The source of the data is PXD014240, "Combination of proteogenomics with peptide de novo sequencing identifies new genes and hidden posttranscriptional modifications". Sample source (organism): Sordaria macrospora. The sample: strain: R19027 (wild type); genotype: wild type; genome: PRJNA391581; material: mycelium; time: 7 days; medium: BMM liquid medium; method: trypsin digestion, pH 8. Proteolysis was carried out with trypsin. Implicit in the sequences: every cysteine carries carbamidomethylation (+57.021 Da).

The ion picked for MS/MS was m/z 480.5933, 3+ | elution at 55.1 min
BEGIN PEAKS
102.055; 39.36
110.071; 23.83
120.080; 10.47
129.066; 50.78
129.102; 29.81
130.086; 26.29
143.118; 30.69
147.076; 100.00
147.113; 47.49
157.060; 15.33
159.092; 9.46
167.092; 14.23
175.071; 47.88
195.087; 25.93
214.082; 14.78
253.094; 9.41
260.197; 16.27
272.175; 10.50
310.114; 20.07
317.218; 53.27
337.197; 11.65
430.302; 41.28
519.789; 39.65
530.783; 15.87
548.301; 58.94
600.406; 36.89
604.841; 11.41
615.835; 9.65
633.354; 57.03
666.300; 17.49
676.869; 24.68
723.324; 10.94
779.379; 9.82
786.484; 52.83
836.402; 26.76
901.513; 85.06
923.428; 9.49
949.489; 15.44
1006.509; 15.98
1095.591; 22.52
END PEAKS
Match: SSGIGHDWGIIGLK (very high)
Formula: C65H102N18O19
Monoisotopic mass: 1438.7569 Da
Precursor error: +0.8 ppm
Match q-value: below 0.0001
Protein match: aldehyde dehydrogenase (NAD(+)) (SMACR_07270, A0A8S8ZUA3)
Organism: Sordaria macrospora
Stretches of unproven order: G9-I10
What each peak is: 147.076 a2, 901.513 y8, 548.301 y10++, 633.354 y12++, 317.218 y3, 786.484 y7, 175.071 b2, 147.113 y1, 430.302 y4, 519.789 y9++, 600.406 y6, 129.102 y1-H2O, 130.086 y1-NH3, 195.087 int. GH, 676.869 y13++, 110.071 immonium H, 1095.591 y10, 310.114 int. GHD, 260.197 y2, 157.060 b2-H2O, 214.082 b3-H2O, 167.092 int. GH-CO, 604.841 y11++, 159.092 immonium W, 253.094 int. HD